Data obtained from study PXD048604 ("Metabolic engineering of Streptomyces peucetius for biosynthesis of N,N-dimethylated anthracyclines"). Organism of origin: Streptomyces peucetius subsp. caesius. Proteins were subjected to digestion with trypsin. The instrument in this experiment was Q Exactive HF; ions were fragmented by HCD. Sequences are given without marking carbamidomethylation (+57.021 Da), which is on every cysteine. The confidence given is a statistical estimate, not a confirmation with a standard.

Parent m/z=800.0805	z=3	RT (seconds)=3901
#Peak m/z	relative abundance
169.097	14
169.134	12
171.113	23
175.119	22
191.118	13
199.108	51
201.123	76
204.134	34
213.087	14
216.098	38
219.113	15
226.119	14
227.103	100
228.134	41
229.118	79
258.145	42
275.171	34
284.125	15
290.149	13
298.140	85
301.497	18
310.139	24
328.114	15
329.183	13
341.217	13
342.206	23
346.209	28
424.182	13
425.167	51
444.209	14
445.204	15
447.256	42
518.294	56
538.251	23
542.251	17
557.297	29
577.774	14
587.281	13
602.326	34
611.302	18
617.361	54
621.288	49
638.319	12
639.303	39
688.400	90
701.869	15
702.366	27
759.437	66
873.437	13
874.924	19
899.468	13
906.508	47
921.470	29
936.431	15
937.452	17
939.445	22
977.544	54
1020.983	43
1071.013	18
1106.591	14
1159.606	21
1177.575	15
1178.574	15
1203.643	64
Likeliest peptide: DLINTPPN(deam)DLTPEAFAAVATAAGK [90%]
Modified residues: deamidation on N8
Elemental formula: C106H168N26O37
Calculated monoisotopic mass: 2397.2064 Da
Explained intensity: 76%
Bond coverage: 15 of 23
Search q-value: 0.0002
Annotation: 227.103 internal-PE, 688.400 y8, 298.140 internal-PEA, 229.118 b2, 201.123 a2, 759.437 y9, 1203.643 y13, 518.294 y6, 617.361 y7, 977.544 y11, 199.108 internal-TP, 425.167 internal-PPN(deam)D, 906.508 y10, 447.256 y5, 258.145 y3-17, 228.134 internal-IN, 639.303 internal-PPN(deam)DLT, 216.098 internal-NT, 275.171 y3, 602.326 y13^2+, 204.134 y2, 921.470 y19^2+, 557.297 b5, 346.209 y4, 310.139 internal-PPN(deam), 538.251 internal-PPN(deam)DL, 342.206 b3, 171.113 internal-AV, 219.113 internal-AF, 328.114 internal-PN(deam)D, 1178.574 b11-17, 1177.575 b11-18, 213.087 internal-PN(deam), 1106.591 y12, 290.149 internal-AFA, 341.217 internal-LIN, 191.118 internal-AF-28, 587.281 internal-PEAFAA, 329.183 y4-17